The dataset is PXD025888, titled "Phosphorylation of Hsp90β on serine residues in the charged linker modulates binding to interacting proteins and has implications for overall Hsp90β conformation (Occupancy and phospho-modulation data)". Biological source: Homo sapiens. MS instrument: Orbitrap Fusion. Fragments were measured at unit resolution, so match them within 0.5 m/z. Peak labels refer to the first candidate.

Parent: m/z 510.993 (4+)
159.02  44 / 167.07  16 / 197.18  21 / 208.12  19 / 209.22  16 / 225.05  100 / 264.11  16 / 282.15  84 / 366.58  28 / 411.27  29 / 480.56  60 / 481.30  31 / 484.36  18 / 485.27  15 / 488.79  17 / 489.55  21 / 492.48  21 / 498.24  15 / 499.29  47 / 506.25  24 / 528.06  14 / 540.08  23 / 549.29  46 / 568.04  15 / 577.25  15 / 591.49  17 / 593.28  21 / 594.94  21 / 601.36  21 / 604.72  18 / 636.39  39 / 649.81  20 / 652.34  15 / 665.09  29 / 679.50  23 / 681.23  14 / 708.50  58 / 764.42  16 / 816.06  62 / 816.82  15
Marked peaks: 282.15 (y2 +PR[Label:13C(6)15N(4)]) | 636.39 (y5 +PQE) | 549.29 (y9++) | 593.28 (y10++ +S) | 708.50 (y13++ +GSS) | 652.34 (y17+++) | 225.05 (b2 +SH) | 498.24 (b4 +WS) | 167.07 (y1-H2O) | 264.11 (y2-H2O) | 411.27 (y3 or b3) | 816.06 (y15++ or b15++) | 159.02 (immonium W)
Peptide candidates:
1) SHWSQGSSSHASR[Label:13C(6)15N(4)]PQEPR[Label:13C(6)15N(4)] (confident, 99%)
Modified residues: a heavy SILAC label on R13 and a heavy SILAC label on R18; Theoretical neutral mass: 2039.9425 Da; Share of listed intensity explained: 48%; Bonds covered: 8 of 17; Species: Homo sapiens; Precursor neutral mass: 2039.943 Da; Stretches of unproven order: W3-S4, G6-S8, H10-R13, P14-E16, P17-R18